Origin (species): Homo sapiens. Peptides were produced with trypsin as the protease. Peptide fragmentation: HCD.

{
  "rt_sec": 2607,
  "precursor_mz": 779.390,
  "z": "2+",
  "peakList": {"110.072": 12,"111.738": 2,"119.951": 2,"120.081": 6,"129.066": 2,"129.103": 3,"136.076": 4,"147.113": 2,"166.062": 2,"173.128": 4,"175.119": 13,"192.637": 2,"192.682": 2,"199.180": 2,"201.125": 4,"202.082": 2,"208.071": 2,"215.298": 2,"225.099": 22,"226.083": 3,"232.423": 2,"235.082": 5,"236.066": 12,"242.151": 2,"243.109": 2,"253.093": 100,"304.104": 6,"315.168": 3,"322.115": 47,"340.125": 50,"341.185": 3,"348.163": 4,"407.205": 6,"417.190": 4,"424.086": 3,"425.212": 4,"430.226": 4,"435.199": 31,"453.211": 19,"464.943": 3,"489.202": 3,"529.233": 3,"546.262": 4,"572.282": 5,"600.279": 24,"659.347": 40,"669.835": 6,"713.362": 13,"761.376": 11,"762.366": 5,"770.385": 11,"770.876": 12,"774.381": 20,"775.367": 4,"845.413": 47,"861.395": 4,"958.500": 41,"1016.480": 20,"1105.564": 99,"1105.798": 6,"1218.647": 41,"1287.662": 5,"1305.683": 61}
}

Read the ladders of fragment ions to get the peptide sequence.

With m/z 779.390 and charge 2+, the precursor has a neutral mass of 1556.765 Da.

In the y series, reading runs from the C-terminus and begins at water plus a proton (19.018):
y1 175.119: +156.101 = R
y? 546.262: +371.143 = a gap, not read here
y? 659.347: +113.085 = L/I
y? 774.381: +115.034 = D
y? 845.413: +71.032 = A
y? 958.500: +113.087 = L/I
y? 1105.564: +147.064 = F
y? 1218.647: +113.083 = L/I
y? 1305.683: +87.036 = S
Last y ion to whole peptide (MH+): 252.09 = a mass that would fit D + H

b series read N-terminus first; origin at a proton (1.007):
b2 253.093: +252.086 = a mass that would fit D + H
b3 340.125: +87.032 = S
b4 453.211: +113.086 = L/I
b5 600.279: +147.068 = F
b6 713.362: +113.083 = L/I

So far the sequence reads [gap 252.086]SLFLADL[gap 371.143]R, with masses in place of the unread parts. L is written for L/I.

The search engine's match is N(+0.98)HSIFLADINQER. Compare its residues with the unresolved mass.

N(+0.98)H accounts for the 252.086 gap (calc. 252.086).
NQE accounts for the 371.143 gap (calc. 371.144).
Total: 1556.758 Da calculated, 1556.765 Da from the precursor.

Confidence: 0.99
Interpreted peaks: {"175.12": "y1 +R", "546.26": "y4 +NQE", "659.35": "y5 +I", "774.38": "y6 +D", "845.41": "y7 +A", "958.50": "y8 +L", "1105.56": "y9 +F", "1218.65": "y10 +I", "1305.68": "y11 +S", "253.09": "b2 +N(+0.98)H", "340.13": "b3 +S", "453.21": "b4 +I", "600.28": "b5 +F", "713.36": "b6 +L", "529.23": "y4-NH3", "1287.66": "y11-H2O", "235.08": "b2-H2O", "236.07": "b2-NH3", "322.12": "b3-H2O", "435.20": "b4-H2O", "225.10": "a2", "425.21": "a4", "572.28": "a5", "770.39": "precursor-H2O++", "770.88": "precursor-NH3++", "173.13": "SI-CO internal", "201.13": "SI internal", "243.11": "NQ internal", "110.07": "imm H", "120.08": "imm F"}